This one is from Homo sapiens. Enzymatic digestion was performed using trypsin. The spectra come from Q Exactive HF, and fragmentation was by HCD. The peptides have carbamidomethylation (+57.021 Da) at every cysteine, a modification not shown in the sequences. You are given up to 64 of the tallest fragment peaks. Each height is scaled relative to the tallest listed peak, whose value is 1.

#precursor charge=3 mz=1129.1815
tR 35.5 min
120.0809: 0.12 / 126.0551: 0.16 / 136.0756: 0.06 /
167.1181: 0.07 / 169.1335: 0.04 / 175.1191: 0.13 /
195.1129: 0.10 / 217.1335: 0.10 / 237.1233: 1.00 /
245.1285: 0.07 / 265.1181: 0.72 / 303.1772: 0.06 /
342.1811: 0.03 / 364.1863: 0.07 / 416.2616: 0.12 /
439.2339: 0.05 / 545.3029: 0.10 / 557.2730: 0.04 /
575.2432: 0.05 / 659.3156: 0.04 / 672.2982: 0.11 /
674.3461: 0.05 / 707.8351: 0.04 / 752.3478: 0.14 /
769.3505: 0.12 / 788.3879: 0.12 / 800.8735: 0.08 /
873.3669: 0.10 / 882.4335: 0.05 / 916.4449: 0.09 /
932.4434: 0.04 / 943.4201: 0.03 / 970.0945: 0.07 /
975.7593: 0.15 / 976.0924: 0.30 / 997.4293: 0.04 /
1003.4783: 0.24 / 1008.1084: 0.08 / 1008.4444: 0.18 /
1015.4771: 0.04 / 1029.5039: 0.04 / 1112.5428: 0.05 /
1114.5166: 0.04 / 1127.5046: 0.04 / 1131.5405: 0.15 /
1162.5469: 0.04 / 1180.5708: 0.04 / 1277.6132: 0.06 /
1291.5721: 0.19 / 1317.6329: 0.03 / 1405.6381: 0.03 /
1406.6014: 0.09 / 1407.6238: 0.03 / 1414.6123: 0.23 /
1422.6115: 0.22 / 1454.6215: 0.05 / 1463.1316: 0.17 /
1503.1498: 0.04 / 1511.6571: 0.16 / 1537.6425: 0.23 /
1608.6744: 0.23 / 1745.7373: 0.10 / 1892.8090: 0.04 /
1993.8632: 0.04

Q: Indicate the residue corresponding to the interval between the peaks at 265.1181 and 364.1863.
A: Gap 99.0682: valine (V), residue mass 99.0684.

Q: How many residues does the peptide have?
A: Residue count: 28.

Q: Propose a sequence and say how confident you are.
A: TYVPPPFSQDLFTFHADMCQSQNEELQR (high)

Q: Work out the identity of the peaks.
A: a2+ at 237.1233; b2+ at 265.1181; y8+ at 1003.4783; y13+ at 1608.6744; y12+ at 1537.6425; y23++ at 1414.6123; y11+ at 1422.6115; y10+ at 1291.5721; y24++ at 1463.1316; y9+ at 1131.5405; y1+ at 175.1191; y3+ at 416.2616; y6+ at 788.3879; imm. F at 120.0809; PPFSQD internal at 672.2982; y4+ at 545.3029; PF-CO internal at 217.1335; y14+ at 1745.7373; PP internal at 195.1129; y14++ at 873.3669; y7+ at 916.4449; b3+ at 364.1863; PP-CO internal at 167.1181; PF internal at 245.1285; imm. Y at 136.0756; y2+ at 303.1772; y24-NH3++ at 1454.6215; PFSQD internal at 575.2432; y5+ at 674.3461; PPPF internal at 439.2339; y18++ at 1127.5046; b10-H2O+ at 1114.5166; y9-H2O++ at 557.2730; y16+ at 1993.8632; y25-NH3++ at 1503.1498; y15+ at 1892.8090; y16++ at 997.4293; PPF internal at 342.1811

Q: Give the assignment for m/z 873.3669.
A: The ion at m/z 873.3669 is y14++, corresponding to the last 14 residues (HADMCQSQNEELQR), charge 2+.

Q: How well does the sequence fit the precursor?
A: The theoretical value, m/z 1129.1799, yields a relative error of +1.4 ppm.